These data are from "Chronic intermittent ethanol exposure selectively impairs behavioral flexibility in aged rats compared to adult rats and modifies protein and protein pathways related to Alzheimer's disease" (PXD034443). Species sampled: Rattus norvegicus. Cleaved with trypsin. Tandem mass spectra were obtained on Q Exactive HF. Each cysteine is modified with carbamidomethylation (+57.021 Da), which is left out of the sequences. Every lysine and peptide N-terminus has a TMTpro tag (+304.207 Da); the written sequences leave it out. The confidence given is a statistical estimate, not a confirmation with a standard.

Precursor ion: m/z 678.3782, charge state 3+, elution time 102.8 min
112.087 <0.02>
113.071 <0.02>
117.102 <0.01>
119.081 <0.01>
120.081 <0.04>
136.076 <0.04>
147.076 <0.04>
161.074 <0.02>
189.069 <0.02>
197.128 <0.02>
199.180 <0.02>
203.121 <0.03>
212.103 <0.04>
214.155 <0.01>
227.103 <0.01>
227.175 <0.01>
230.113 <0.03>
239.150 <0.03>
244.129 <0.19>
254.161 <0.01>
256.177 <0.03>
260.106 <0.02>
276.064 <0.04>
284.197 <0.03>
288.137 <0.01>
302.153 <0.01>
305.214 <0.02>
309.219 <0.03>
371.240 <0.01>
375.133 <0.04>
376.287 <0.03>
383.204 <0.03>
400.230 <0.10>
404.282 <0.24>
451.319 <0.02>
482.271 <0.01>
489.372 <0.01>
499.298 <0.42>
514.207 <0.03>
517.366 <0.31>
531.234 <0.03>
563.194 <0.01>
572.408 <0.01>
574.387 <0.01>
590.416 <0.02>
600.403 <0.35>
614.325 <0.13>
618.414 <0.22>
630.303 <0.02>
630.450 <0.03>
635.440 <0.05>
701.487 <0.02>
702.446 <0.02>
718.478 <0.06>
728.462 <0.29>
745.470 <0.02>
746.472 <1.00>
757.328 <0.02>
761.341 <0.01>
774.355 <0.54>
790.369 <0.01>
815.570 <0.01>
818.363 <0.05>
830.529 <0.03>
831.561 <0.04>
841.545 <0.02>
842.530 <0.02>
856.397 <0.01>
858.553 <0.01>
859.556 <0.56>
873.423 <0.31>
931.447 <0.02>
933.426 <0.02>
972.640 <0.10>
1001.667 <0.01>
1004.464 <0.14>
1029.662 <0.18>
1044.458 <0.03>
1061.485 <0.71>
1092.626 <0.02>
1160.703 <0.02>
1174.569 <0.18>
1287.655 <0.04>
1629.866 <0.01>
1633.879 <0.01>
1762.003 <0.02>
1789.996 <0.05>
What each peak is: y1 at 147.08, y2 at 244.13, y3 at 400.23, y4 at 499.30, y5 at 614.33, y6 at 774.36, y7 at 873.42, y8 at 1004.46, y9 at 1061.49, y10 at 1174.57, y11 at 1287.66, b1 at 404.28, b2 at 517.37, b3 at 618.41, b4 at 746.47, b5 at 859.56, b6 at 972.64, b7 at 1029.66, b8 at 1160.70, b13 at 1790.00, y2-NH3 at 227.10, y3-NH3 at 383.20, y4-NH3 at 482.27, y6-NH3 at 757.33, y7-NH3 at 856.40, y9-NH3 at 1044.46, b3-H2O at 600.40, b4-H2O at 728.46, b5-H2O at 841.55, b5-NH3 at 842.53, a1 at 376.29, a2 at 489.37, a3 at 590.42, a4 at 718.48, a5 at 831.56, a7 at 1001.67, a13 at 1762.00, int GM-CO at 161.07, int GM at 189.07, int LL-CO at 199.18, int TQ-H2O at 212.10, int LL at 227.18, int TQ at 230.11, int RP at 254.16, int VR at 256.18, int VC at 260.11, int CD at 276.06, int LLG at 284.20, int GMV at 288.14, int LGM at 302.15, int VCD at 375.13, int CDVR at 531.23, imm R-NH3 at 112.09, cleaved tag at 305.21
Proposed sequence: VLTQLLGMVCDVRPQ [0.99]
Molecular formula: C82[13C]7H154N22[15N]2O25S2; Precursor mass error: -0.3 ppm; Bond coverage: 14 of 14; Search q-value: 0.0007; Precursor neutral mass: 2032.113 Da; Peptide ends: one end was not made by the enzyme